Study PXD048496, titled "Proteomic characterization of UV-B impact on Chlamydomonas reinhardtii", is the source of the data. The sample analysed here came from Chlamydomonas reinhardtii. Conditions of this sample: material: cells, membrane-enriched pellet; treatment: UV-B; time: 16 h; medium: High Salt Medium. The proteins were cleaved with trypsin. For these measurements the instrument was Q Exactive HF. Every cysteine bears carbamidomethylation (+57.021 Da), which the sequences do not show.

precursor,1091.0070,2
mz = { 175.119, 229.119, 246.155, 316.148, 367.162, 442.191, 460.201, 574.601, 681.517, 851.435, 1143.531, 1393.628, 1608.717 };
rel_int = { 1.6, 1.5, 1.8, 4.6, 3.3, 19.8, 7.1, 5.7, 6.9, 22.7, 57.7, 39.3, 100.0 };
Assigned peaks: 175.119 is y1 | 229.119 is b2 | 246.155 is y2 | 316.148 is b3 | 442.191 is b5-H2O | 460.201 is b5 | 851.435 is y8 | 1143.531 is y10 | 1393.628 is y12 | 1608.717 is y15
Suggested sequence: [Formyl]-TVSSGISGASYYEGSFSNLAR
Estimated confidence: uncertain, 40%
Observed mass: 2179.999 Da